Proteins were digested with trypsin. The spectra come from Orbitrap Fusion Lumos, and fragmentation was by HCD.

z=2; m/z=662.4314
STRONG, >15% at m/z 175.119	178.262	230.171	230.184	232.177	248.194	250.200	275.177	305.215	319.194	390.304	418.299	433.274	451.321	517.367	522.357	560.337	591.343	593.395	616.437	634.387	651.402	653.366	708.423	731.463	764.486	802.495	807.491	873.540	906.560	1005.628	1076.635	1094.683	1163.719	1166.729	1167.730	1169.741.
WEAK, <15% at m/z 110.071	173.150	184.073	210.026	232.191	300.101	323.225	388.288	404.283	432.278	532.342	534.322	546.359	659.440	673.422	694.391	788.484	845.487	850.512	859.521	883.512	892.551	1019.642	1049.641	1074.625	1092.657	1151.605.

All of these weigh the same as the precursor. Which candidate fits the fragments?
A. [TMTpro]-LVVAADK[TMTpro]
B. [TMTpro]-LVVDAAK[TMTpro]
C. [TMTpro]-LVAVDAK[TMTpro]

It is B, [TMTpro]-LVVDAAK[TMTpro]. Ion matches (b and y): 8 for A, 12 for B and 8 for C.

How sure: near certain
Fragment annotation:
cleaved tag	305.22
a(1)	390.30
b(1)	418.30
y(1)	451.32
b(2)	517.37
y(2)	522.36
y(3)	593.40
b(3)	616.44
y(4)	708.42
b(4)	731.46
b(5)	802.50
y(5)	807.49
b(6)	873.54
y(6)	906.56